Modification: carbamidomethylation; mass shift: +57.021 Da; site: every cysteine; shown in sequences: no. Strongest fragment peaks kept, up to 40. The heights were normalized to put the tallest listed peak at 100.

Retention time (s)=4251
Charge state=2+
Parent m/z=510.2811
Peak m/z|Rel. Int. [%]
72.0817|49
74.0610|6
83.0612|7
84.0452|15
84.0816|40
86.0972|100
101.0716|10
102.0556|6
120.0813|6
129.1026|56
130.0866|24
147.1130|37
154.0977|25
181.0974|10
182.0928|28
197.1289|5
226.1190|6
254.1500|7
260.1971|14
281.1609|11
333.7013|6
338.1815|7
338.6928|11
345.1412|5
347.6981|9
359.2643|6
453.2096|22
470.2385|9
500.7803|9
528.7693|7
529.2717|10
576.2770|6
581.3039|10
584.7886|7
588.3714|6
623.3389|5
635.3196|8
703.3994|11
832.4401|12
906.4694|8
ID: IGTLCGIASK [90%]
Mods: only the fixed ones; Theoretical neutral mass: 1018.5481 Da; Bond coverage: 3 of 9; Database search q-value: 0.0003; Source protein: Translation machinery-associated protein 64 (TMA64, Q04600); Residues: 124-133; Species: Saccharomyces cerevisiae
Annotated peaks: 147.1130 y1, 635.3196 y6, 906.4694 y9, 129.1026 y1-H2O, 130.0866 y1-NH3, 254.1500 b3-H2O, 74.0610 immonium T, 84.0816 immonium K-NH3, 86.0972 immonium L/I

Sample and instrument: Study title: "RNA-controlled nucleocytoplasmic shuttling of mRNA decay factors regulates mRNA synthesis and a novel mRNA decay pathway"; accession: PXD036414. Species of origin: Saccharomyces cerevisiae. Conditions of this sample: treatment: anti-FLAG pull-down (bait Xrn1-FLAG); extract: SDS-PAGE in-gel tryptic digest. Cleavage enzyme: trypsin. MS/MS on Q Exactive, fragmentation by HCD.